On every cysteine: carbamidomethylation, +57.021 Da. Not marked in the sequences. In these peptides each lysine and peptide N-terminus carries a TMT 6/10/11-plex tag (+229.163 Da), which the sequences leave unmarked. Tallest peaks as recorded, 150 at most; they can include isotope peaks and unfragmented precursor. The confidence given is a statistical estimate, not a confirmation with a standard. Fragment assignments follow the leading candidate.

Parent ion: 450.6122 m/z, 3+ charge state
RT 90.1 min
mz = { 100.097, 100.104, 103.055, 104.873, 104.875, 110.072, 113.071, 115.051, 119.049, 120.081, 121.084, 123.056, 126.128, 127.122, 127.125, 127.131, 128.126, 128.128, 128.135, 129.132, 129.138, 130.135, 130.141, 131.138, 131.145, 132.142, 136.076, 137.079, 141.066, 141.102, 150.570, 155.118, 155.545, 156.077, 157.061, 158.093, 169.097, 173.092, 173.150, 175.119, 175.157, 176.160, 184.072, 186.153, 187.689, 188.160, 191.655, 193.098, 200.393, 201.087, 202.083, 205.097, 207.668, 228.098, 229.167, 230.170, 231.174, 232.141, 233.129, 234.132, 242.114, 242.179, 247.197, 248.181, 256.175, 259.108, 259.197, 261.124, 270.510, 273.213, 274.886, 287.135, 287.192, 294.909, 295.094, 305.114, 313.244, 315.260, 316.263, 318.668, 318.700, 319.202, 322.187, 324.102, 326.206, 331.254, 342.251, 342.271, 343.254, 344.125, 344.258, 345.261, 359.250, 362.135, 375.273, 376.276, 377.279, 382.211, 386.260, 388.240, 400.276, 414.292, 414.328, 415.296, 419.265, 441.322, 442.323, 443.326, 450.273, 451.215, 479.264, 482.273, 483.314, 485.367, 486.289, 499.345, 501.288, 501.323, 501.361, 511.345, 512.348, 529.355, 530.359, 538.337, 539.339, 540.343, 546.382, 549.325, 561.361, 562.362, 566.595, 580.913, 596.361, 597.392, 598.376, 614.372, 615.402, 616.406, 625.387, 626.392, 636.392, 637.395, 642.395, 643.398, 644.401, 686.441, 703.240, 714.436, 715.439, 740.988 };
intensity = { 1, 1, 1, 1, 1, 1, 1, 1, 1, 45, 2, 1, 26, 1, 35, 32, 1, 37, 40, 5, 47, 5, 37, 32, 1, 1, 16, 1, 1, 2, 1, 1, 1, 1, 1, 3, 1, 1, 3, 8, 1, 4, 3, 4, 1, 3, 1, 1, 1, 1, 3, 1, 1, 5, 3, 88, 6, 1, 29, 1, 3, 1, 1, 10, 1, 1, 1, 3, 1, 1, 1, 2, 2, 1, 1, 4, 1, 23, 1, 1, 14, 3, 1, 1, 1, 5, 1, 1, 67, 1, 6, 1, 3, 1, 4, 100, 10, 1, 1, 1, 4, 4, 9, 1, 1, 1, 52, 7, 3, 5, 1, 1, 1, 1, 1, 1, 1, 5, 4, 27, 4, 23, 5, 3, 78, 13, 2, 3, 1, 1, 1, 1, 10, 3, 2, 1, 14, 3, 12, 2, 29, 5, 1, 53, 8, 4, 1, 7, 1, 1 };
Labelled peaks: y1 = 376.276, y2 = 539.339, y3 = 636.392, y3^2+ = 318.700, b1 = 343.254, b2 = 442.323, b3 = 529.355, b4 = 643.398, b5 = 714.436, y1-17 = 359.250, b3-18 = 511.345, b4-18 = 625.387, a1 = 315.260, a2 = 414.328, a3 = 501.361, a4 = 615.402, a5 = 686.441, int. AP-28 = 141.102, int. AP = 169.097, int. SN-18 = 184.072, int. SN = 202.083, int. PY-28 = 233.129, int. PY = 261.124, Imm-Y = 136.076, intact tag = 230.170, tag reporter = 126.128, tag reporter = 127.122, tag reporter = 127.125, tag reporter = 127.131, tag reporter = 128.126, tag reporter = 128.128, tag reporter = 128.135, tag reporter = 129.132, tag reporter = 129.138, tag reporter = 130.135, tag reporter = 130.141, tag reporter = 131.138, tag reporter = 131.145, tag reporter 13C = 132.142, Imm-Y 13C = 137.079, intact tag 13C = 231.174, int. PY-28 13C = 234.132, a1 13C = 316.263, y3^2+ 13C = 319.202, b1 13C = 344.258, b1 13C2 = 345.261, y1 13C = 377.279, b2 13C = 443.326, b3-18 13C = 512.348, b3 13C = 530.359, y2 13C = 540.343, a4 13C = 616.406, b4-18 13C = 626.392, y3 13C = 637.395, b4 13C = 644.401, b5 13C = 715.439
Best hit: LVSNAPYK [secure, 99%]
PTMs: only the fixed ones
Chemical formula: C57[13C]8H106N12[15N]2O16
Monoisotopic mass: 1348.8120 Da
Intensity explained: 83%
Bonds covered: 7 of 7
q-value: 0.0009
Order not shown by the fragments: none

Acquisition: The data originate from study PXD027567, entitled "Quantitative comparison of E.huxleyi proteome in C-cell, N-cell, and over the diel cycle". The sample under study is from Emiliania huxleyi. Digestion protease: trypsin. Acquisition: HCD on Q Exactive HF.